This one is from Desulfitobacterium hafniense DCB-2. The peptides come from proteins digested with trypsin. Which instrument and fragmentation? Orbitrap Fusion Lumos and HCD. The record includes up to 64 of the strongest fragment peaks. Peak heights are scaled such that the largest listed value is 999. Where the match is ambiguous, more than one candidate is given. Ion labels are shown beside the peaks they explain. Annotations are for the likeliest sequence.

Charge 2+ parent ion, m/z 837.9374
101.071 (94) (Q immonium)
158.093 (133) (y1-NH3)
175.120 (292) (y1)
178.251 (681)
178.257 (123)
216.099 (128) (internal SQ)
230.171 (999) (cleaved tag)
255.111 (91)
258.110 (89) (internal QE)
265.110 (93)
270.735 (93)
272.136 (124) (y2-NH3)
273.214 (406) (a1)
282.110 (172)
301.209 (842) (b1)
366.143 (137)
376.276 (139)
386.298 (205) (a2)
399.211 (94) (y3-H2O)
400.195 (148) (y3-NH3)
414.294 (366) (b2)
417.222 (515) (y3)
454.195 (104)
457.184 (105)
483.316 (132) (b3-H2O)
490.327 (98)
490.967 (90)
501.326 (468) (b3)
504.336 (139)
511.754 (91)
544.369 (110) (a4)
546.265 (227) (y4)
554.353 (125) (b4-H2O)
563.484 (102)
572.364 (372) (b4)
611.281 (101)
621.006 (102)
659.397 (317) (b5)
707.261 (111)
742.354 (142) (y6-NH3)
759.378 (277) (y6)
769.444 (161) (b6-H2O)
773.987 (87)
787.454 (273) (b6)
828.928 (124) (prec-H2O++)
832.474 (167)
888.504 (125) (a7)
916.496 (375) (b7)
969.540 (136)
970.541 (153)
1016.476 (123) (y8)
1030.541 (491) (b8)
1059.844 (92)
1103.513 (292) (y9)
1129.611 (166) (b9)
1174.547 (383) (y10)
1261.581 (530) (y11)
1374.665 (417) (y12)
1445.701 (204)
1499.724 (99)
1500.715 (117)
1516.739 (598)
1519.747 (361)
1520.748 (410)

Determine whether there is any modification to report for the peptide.
Yes. What should be reported: a TMT 6/10/11-plex tag on the N-terminus.

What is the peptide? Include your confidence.
(tmt)-ALSASQENVEQNR [almost certain]

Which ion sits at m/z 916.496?
The peak at m/z 916.496 belongs to b7, i.e. the first 7 residues (ALSASQE), charge 1+.

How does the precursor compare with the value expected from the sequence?
The calculated value is m/z 837.9341, and the resulting error is +4.0 ppm.

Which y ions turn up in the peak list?
y1, y3, y4, y6, y8, y9, y10, y11 and y12.

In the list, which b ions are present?
b1, b2, b3, b4, b5, b6, b7, b8 and b9.